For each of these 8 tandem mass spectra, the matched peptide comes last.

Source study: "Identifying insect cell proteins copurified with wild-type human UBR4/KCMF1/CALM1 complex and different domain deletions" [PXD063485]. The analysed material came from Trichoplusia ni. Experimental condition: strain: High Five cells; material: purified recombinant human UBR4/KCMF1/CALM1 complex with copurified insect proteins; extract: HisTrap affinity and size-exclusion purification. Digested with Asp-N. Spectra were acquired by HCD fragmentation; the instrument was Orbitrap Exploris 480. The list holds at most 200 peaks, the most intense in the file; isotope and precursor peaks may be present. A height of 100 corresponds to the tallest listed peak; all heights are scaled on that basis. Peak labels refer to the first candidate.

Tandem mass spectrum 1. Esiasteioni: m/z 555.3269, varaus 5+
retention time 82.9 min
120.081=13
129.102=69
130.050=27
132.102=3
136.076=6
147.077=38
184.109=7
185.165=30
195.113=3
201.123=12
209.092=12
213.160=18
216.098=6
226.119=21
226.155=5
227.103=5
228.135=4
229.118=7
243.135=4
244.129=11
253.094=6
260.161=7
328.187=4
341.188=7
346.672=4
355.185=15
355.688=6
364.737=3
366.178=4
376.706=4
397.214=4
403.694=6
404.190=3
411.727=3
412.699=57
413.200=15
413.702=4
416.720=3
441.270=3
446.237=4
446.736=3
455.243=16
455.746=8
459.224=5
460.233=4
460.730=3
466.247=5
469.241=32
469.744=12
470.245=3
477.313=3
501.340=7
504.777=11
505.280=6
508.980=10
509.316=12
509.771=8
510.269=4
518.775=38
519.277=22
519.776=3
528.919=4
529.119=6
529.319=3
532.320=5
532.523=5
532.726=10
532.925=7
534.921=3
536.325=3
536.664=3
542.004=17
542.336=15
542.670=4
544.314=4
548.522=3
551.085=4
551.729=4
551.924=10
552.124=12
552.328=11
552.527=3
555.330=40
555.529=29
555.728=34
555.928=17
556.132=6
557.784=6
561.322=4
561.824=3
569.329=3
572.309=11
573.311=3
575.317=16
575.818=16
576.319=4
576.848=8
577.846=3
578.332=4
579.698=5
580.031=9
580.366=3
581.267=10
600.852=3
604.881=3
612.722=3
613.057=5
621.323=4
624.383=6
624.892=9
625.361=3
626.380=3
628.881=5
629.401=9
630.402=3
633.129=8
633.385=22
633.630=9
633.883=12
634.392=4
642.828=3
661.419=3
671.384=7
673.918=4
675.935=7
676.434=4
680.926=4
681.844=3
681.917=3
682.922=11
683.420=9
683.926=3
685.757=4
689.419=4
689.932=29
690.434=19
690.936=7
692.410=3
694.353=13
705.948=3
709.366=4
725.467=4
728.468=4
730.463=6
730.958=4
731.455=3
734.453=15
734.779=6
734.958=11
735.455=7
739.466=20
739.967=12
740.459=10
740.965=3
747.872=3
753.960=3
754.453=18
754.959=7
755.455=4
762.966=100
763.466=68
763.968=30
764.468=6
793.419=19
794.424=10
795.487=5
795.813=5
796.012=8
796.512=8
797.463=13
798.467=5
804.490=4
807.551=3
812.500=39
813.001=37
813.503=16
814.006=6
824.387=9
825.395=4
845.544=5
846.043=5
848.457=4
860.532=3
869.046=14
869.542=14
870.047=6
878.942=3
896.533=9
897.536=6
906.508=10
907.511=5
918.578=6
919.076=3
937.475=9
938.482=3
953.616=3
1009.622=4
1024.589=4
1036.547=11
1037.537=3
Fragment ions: y1 +Q (147.077), y2 +L (260.161), y4 +KL (501.340), y5 +Q (629.401), y6 +V (728.468), y6^2+ (364.737), y8 +PK (953.616), y8^2+ (477.313), y12^2+ (705.948), y13^2+ +G (734.453), y14^2+ +G (762.966), y14^3+ (508.980), y15^2+ +V (812.500), y15^3+ (542.004), y16^2+ +L (869.046), y16^3+ (579.698), y17^2+ +V (918.578), y17^3+ (612.722), y24^5+ (532.320), b2 +DK (244.129), b4 +SQ (459.224), b5 +I (572.309), b6 +H (709.366), b6^2+ (355.185), b7 +D (824.387), b7^2+ (412.699), b8 +I (937.475), b8^2+ (469.241), b9 +V (1036.547), b9^2+ (518.775), b10^2+ +L (575.317), y1-NH3 (130.050), y2-NH3 (243.135), y14-H2O^2+ (753.960), y14-NH3^2+ (754.453), y16-NH3^2+ (860.532), b2-H2O (226.119), b2-NH3 (227.103), b6-NH3^2+ (346.672), b7-H2O^2+ (403.694), b7-NH3^2+ (404.190), b9-H2O^2+ (509.771), parent-H2O^5+ (551.729), parent-NH3^5+ (551.924), parent^5+ (555.330), internal-IV-CO (185.165), internal-DI-CO (201.123), internal-IV (213.160), internal-SQ (216.098), internal-PK (226.155), internal-VQ (228.135), internal-DI (229.118), internal-HD (253.094), internal-DIV (328.187), internal-IHD (366.178), internal-DIVL (441.270), b6^2+ M+1 (355.688), b7^2+ M+1 (413.200), b7^2+ M+2 (413.702), b8^2+ M+1 (469.744), b8^2+ M+2 (470.245), y14^3+ M+1 (509.316), b9-H2O^2+ M+1 (510.269), b9^2+ M+1 (519.277), b9^2+ M+2 (519.776), y24^5+ M+1 (532.523), y24^5+ M+2 (532.726), y24^5+ M+3 (532.925), y15^3+ M+1 (542.336), y15^3+ M+2 (542.670), parent-NH3^5+ M+1 (552.124), parent-NH3^5+ M+2 (552.328), parent-NH3^5+ M+3 (552.527), parent^5+ M+1 (555.529), parent^5+ M+2 (555.728), parent^5+ M+3 (555.928), b5 M+1 (573.311), b10^2+ M+1 (575.818), b10^2+ M+2 (576.319), y16^3+ M+1 (580.031), y16^3+ M+2 (580.366), y17^3+ M+1 (613.057), y5 M+1 (630.402), y13^2+ M+1 (734.958), y13^2+ M+2 (735.455), y14-NH3^2+ M+1 (754.959), y14-NH3^2+ M+2 (755.455), y14^2+ M+1 (763.466), y14^2+ M+2 (763.968), y14^2+ M+3 (764.468), y15^2+ M+1 (813.001), y15^2+ M+2 (813.503), y15^2+ M+3 (814.006), b7 M+1 (825.395), y16^2+ M+1 (869.542), y16^2+ M+2 (870.047), y17^2+ M+1 (919.076), b8 M+1 (938.482)
Likeliest peptide: DKSQIHDIVLVGGSTRIPKVQKLLQ [0.99]
Modifications: none; Calculated mass: 2771.6021 Da; Bonds covered: 18 of 24; Stretches of unproven order: S3-Q4, S14-I17, P18-K19, K22-L23

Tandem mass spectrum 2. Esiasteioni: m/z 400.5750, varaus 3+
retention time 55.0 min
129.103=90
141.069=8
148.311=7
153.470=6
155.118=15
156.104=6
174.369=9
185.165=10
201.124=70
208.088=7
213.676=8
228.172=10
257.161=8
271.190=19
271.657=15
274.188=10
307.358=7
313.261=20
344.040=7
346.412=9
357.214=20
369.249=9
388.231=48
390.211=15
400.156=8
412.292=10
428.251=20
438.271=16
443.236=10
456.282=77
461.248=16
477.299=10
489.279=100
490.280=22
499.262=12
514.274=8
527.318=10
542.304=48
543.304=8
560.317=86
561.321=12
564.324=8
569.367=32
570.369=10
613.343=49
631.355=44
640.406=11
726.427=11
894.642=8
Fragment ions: y2 +RV (274.188), y3 +N (388.231), y4 +T (489.279), y5 +A (560.317), y6 +A (631.355), b3 +DIK (357.214), b4 +V (456.282), b5 +I (569.367), b6 +A (640.406), y2-NH3 (257.161), y5-H2O (542.304), y5-H2O^2+ (271.657), y6-H2O (613.343), y7-H2O (726.427), y9-H2O^2+ (477.299), b4-H2O (438.271), a2 (201.124), internal-KV (228.172), internal-KVIA (412.292), internal-ATNR (443.236), y4 M+1 (490.280), y5-H2O M+1 (543.304), y5 M+1 (561.321), b5 M+1 (570.369)
Likeliest peptide: DIKVIAATNRV [0.99]
Modifications: none; Calculated mass: 1198.7034 Da; Bonds covered: 7 of 10; Stretches of unproven order: D1-K3, R10-V11

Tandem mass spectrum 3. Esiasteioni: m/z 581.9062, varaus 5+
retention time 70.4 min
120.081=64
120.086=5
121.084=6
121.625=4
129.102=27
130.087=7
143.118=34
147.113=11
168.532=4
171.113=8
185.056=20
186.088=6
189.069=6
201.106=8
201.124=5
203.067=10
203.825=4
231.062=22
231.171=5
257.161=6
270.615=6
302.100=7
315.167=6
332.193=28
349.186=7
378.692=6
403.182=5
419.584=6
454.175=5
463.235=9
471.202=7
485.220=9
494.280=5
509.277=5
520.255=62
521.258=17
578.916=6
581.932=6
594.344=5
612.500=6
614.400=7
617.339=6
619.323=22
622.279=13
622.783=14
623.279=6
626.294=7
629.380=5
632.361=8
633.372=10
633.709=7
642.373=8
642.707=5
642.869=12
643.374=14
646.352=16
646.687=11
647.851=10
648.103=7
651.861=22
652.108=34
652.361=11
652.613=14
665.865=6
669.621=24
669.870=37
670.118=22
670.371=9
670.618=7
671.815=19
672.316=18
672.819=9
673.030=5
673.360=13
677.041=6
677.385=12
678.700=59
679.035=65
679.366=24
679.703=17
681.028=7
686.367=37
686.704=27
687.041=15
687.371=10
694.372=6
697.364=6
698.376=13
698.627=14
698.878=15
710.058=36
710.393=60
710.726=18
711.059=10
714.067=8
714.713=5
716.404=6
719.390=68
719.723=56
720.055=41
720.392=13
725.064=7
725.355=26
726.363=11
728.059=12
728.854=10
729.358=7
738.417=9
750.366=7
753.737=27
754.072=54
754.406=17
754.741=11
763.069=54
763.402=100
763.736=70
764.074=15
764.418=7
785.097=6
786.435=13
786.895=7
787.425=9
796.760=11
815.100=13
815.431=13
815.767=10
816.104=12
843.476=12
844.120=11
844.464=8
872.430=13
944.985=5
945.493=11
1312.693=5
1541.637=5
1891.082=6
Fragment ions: y1 +K (147.113), y3 +GQ (332.193), y4 +M (463.235), y5 +G (520.255), y6 +V (619.323), y7 +M (750.366), y17^3+ (617.339), y18^3+ +S (646.352), y19^3+ +P (678.700), b2 +DD (231.062), b3 +A (302.100), b6 +PRA (626.294), b7 +V (725.355), b8 +F (872.430), b19^3+ (686.367), b20^3+ +V (719.390), b21^3+ +M (763.069), b23^3+ +VG (815.100), y1-H2O (129.102), y1-NH3 (130.087), y2-H2O (257.161), y3-NH3 (315.167), a2 (203.067), a7 (697.364), F immonium (120.081), F immonium M+1 (121.084), y5 M+1 (521.258), y18^3+ M+1 (646.687), y19^3+ M+1 (679.035), y19^3+ M+2 (679.366), y19^3+ M+3 (679.703), b19^3+ M+1 (686.704), b19^3+ M+2 (687.041), b19^3+ M+3 (687.371), b20^3+ M+1 (719.723), b20^3+ M+2 (720.055), b20^3+ M+3 (720.392), b7 M+1 (726.363), b21^3+ M+1 (763.402), b21^3+ M+2 (763.736), b21^3+ M+3 (764.074), b23^3+ M+1 (815.431), b23^3+ M+2 (815.767), b23^3+ M+3 (816.104)
Likeliest peptide: DDAPRAVFPSIVGRPRHQGVMVGMGQK [0.99]
Modifications: none; Calculated mass: 2904.4963 Da; Bonds covered: 14 of 26; Stretches of unproven order: P4-A6, I11-G19, G25-Q26

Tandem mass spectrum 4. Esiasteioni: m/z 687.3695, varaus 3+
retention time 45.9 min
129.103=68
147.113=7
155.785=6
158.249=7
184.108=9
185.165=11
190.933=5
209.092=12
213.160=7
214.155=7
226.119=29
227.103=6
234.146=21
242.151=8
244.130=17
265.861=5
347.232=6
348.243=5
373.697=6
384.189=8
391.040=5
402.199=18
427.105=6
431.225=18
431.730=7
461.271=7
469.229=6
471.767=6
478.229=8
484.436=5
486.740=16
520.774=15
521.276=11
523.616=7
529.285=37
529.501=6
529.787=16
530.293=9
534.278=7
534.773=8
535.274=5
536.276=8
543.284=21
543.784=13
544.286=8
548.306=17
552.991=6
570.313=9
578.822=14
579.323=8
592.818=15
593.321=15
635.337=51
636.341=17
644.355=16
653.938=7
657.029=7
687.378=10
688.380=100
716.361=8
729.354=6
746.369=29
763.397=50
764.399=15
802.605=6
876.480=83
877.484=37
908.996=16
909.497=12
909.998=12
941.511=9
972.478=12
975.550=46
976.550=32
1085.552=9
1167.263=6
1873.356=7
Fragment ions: y1 +K (147.113), y2 +S (234.146), y3 +L (347.232), y5 +GG (461.271), y6 +S (548.306), y7 +S (635.337), y8 +Q (763.397), y9 +I (876.480), y10 +V (975.550), y18^2+ (908.996), b2 +DK (244.130), b4 +GT (402.199), b7 +GKE (716.361), b9 +QQ (972.478), b9^2+ (486.740), b10 +I (1085.552), b10^2+ (543.284), b11^2+ +V (592.818), y1-H2O (129.103), y8-NH3 (746.369), b2-H2O (226.119), b2-NH3 (227.103), b4-H2O (384.189), b9-NH3^2+ (478.229), b10-H2O^2+ (534.278), b10-NH3^2+ (534.773), internal-IV-CO (185.165), internal-IV (213.160), internal-QI-CO (214.155), internal-QI (242.151), b10-NH3^2+ M+1 (535.274), b10^2+ M+1 (543.784), b10^2+ M+2 (544.286), b11^2+ M+1 (593.321), y7 M+1 (636.341), y8 M+1 (764.399), y9 M+1 (877.484), y18^2+ M+1 (909.497), y18^2+ M+2 (909.998), y10 M+1 (976.550)
Likeliest peptide: DKGTGKEQQIVIQSSGGLSK [0.99]
Modifications: none; Calculated mass: 2059.0909 Da; Bonds covered: 13 of 19; Stretches of unproven order: D1-K2, G3-T4, G5-E7

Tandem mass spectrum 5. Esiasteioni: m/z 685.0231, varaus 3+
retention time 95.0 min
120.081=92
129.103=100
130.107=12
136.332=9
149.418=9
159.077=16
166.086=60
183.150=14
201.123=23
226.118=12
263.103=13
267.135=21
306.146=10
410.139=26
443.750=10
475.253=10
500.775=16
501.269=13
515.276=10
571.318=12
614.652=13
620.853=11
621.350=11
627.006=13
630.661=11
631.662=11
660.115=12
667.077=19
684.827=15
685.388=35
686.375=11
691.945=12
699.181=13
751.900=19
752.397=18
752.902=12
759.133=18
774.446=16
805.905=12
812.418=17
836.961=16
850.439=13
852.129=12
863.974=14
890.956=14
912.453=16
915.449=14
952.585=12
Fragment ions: y1 +F (166.086), y2 +T (267.135), y9 (912.453), b4 (501.269), b10^2+ (571.318), b11^2+ +V (620.853), b13^2+ +FD (751.900), b15^2+ +LG (836.961), y3-H2O (306.146), b2-H2O (226.118), F immonium (120.081), b11^2+ M+1 (621.350), b13^2+ M+1 (752.397), b13^2+ M+2 (752.902)
Likeliest peptide: DKKEGEKNVLVFDLGGGTF [0.90]
Modifications: none; Calculated mass: 2052.0528 Da; Bonds covered: 7 of 18; Stretches of unproven order: D1-E4, G5-L10, F12-D13, L14-G15

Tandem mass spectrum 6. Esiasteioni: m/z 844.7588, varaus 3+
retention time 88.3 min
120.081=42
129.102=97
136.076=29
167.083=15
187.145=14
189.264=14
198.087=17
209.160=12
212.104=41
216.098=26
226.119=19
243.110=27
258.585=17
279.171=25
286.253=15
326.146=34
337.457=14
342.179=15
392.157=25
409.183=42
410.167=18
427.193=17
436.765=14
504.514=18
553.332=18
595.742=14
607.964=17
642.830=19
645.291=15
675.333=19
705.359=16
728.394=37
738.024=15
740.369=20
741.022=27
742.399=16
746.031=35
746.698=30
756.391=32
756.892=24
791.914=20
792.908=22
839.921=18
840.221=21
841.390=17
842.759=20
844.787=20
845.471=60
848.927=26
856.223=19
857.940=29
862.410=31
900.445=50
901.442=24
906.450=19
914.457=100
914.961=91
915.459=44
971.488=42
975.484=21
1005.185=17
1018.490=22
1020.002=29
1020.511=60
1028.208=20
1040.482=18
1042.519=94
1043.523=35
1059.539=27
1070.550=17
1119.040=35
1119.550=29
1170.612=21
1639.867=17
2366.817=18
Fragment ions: y2 +IF (279.171), y6 (705.359), b6 (728.394), b8 +GD (900.445), b9 +A (971.488), b10 +A (1042.519), b11 +K (1170.612), b12^2+ +N (642.830), b14^2+ +QV (756.391), b15^2+ +A (791.914), b17^2+ +MN (914.457), b19^2+ +PN (1020.002), b16-NH3^2+ (848.927), b21-NH3^2+ (1119.040), internal-NPN (326.146), internal-NQV (342.179), internal-PNNT (427.193), F immonium (120.081), b14^2+ M+1 (756.892), b8 M+1 (901.442), b17^2+ M+1 (914.961), b17^2+ M+2 (915.459), b19^2+ M+1 (1020.511), b10 M+1 (1043.523), b21-NH3^2+ M+1 (1119.550)
Likeliest peptide: DTERLIGDAAKNQVAMNPNNTIF [0.99]
Modifications: none; Calculated mass: 2531.2438 Da; Bonds covered: 11 of 22; Stretches of unproven order: D1-I6, G7-D8, Q13-V14, M16-N17, P18-N19, N20-T21, I22-F23

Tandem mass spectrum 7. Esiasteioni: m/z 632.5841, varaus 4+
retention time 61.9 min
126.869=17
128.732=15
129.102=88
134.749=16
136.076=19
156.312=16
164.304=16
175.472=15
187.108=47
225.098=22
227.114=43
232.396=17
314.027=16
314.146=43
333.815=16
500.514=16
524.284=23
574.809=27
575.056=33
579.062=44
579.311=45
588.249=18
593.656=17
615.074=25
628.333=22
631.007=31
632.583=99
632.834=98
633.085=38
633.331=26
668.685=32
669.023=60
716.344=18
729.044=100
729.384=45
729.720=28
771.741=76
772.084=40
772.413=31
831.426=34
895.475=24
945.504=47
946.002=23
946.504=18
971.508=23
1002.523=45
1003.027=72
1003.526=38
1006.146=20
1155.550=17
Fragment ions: y2 +HA (227.114), y3 +S (314.146), y5 +PL (524.284), y21^3+ (729.044), y22^3+ +K (771.741), y22^4+ (579.062), b18^2+ (945.504), b19^2+ +N (1002.523), b19^3+ (668.685), a2 (187.108), parent-NH3^4+ (628.333), parent^4+ (632.583), y22^4+ M+1 (579.311), parent^4+ M+1 (632.834), parent^4+ M+2 (633.085), parent^4+ M+3 (633.331), b19^3+ M+1 (669.023), y21^3+ M+1 (729.384), y21^3+ M+2 (729.720), b18^2+ M+1 (946.002), b18^2+ M+2 (946.504), b19^2+ M+1 (1003.027), b19^2+ M+2 (1003.526)
Likeliest peptide: DVKGERHGSAAERLLAAQNPLSHA [0.90]
Modifications: none; Calculated mass: 2526.3051 Da; Bonds covered: 6 of 23; Stretches of unproven order: D1-V2, G4-Q18, P20-L21, H23-A24

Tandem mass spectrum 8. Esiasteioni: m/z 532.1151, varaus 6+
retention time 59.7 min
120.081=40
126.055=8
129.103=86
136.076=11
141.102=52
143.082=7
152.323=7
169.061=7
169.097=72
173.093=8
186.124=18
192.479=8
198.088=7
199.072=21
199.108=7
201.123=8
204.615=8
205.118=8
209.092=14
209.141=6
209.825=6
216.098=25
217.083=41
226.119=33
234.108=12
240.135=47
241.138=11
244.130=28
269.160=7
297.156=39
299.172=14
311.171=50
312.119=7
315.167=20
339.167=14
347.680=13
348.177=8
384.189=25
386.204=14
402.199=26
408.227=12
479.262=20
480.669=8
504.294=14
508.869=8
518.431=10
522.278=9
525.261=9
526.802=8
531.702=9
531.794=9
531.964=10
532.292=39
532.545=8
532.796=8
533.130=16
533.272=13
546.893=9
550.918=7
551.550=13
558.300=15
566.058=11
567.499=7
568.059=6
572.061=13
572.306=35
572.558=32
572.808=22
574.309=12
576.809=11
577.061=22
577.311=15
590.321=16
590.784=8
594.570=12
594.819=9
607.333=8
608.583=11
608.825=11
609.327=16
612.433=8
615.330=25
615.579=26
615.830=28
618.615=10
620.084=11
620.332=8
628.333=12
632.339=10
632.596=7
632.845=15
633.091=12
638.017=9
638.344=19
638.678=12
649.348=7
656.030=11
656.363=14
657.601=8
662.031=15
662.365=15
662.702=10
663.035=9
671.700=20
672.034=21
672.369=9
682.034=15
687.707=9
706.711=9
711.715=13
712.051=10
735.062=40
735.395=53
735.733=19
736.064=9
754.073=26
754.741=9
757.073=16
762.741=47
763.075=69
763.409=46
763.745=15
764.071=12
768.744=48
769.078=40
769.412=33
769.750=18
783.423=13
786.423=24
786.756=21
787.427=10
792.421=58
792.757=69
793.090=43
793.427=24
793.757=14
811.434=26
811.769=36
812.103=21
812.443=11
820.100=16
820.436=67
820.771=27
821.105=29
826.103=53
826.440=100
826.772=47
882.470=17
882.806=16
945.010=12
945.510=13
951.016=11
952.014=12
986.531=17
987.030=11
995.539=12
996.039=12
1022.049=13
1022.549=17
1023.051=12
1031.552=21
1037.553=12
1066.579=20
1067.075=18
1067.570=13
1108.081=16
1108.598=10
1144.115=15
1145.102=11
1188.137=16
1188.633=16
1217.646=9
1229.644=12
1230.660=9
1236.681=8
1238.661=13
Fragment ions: y2 +QS (234.108), y4 +PA (402.199), b2 +DK (244.130), b3 +A (315.167), b4 +A (386.204), b17^2+ (995.539), b18^3+ +A (687.707), b19^2+ +A (1066.579), b20^3+ +A (735.062), b21^3+ +T (768.744), b22^2+ +A (1188.137), b22^3+ (792.421), b23^2+ +T (1238.661), b23^3+ (826.103), y2-H2O (216.098), y2-NH3 (217.083), y4-H2O (384.189), b2-H2O (226.119), b3-H2O (297.156), b17-H2O^2+ (986.531), b18-H2O^2+ (1022.049), b21-NH3^2+ (1144.115), b23-H2O^2+ (1229.644), internal-PAA (240.135), internal-PAAA (311.171), internal-PAAAP (408.227), internal-PAAAPA (479.262), F immonium (120.081), internal-PAA M+1 (241.138), b20^3+ M+1 (735.395), b20^3+ M+2 (735.733), b20^3+ M+3 (736.064), b21^3+ M+1 (769.078), b21^3+ M+2 (769.412), b21^3+ M+3 (769.750), b22^3+ M+1 (792.757), b22^3+ M+2 (793.090), b22^3+ M+3 (793.427), b23^3+ M+1 (826.440), b23^3+ M+2 (826.772), b17-H2O^2+ M+1 (987.030), b17^2+ M+1 (996.039), b18-H2O^2+ M+1 (1022.549), b18-H2O^2+ M+2 (1023.051), b19^2+ M+1 (1067.075), b19^2+ M+2 (1067.570), b22^2+ M+1 (1188.633)
Likeliest peptide: DKAAFMGTLKKDRIREEAAATATPAAAPAQS [0.90]
Modifications: none; Calculated mass: 3186.6455 Da; Bonds covered: 12 of 30; Stretches of unproven order: D1-K2, F5-E17, P24-A27, P28-A29, Q30-S31